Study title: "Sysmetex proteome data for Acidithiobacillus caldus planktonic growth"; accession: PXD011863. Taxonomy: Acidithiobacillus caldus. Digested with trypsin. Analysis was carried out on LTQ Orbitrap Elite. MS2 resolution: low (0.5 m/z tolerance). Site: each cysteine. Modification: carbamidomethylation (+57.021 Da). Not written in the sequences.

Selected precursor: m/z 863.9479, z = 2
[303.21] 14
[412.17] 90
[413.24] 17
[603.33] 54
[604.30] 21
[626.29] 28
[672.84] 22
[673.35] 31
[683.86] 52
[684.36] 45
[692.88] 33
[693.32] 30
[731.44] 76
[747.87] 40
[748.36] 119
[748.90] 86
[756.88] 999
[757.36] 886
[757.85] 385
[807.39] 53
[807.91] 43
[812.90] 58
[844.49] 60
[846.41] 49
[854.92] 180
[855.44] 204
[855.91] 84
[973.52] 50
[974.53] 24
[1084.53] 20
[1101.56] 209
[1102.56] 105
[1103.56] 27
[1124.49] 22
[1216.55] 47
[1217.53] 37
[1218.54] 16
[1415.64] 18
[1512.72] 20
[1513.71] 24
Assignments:
  303.21 y2
  603.33 y4
  604.30 y4 isotope
  626.29 b6
  672.84 y10 2+
  731.44 y5
  747.87 y12-H2O 2+
  756.88 y12 2+
  807.39 y13 2+
  844.49 y6
  854.92 precursor-H2O 2+
  973.52 y7
  974.53 y7 isotope
  1084.53 y8-NH3
  1101.56 y8
  1102.56 y8 isotope
  1124.49 b10
  1216.55 y9
  1217.53 y9 isotope
  1415.64 y11
  1512.72 y12
First choice: LTPAQDQELQNWRK
P(correct): 0.99
Modifications: none; Precursor error: +0.8 ppm; Matched intensity: 48%; Bonds covered: 11 of 13; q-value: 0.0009; Neutral mass: 1725.881 Da